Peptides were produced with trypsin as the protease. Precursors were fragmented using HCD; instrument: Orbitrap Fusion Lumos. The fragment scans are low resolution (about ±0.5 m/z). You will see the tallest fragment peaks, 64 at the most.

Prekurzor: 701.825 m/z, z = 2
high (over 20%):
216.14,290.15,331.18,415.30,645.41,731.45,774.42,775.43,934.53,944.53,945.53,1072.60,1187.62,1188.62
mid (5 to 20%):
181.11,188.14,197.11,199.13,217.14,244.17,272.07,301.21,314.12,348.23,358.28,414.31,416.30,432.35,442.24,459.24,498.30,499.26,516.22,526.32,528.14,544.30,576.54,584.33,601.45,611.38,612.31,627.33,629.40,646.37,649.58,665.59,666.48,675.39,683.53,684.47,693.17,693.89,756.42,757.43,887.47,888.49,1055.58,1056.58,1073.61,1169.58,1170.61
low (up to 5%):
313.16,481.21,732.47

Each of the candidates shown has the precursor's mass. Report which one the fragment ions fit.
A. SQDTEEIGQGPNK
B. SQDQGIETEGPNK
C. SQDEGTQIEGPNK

The answer is B.

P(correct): 0.99
Assignments: 358.28 [y3 +PNK]; 415.30 [y4 +G]; 544.30 [y5 +E]; 645.41 [y6 +T]; 774.42 [y7 +E]; 887.47 [y8 +I]; 944.53 [y9 +G]; 1072.60 [y10 +Q]; 1187.62 [y11 +D]; 216.14 [b2 +SQ]; 331.18 [b3 +D]; 459.24 [b4 +Q]; 516.22 [b5 +G]; 629.40 [b6 +I]; 244.17 [y2-NH3]; 526.32 [y5-H2O]; 627.33 [y6-H2O]; 756.42 [y7-H2O]; 1055.58 [y10-NH3]; 1169.58 [y11-H2O]; 1170.61 [y11-NH3]; 199.13 [b2-NH3]; 313.16 [b3-H2O]; 314.12 [b3-NH3]; 442.24 [b4-NH3]; 498.30 [b5-H2O]; 499.26 [b5-NH3]; 611.38 [b6-H2O]; 612.31 [b6-NH3]; 188.14 [a2]; 693.17 [p-H2O++]; 416.30 [y4 13C]; 646.37 [y6 13C]; 775.43 [y7 13C]; 888.49 [y8 13C]; 945.53 [y9 13C]; 1056.58 [y10-NH3 13C]; 1073.61 [y10 13C]; 1188.62 [y11 13C]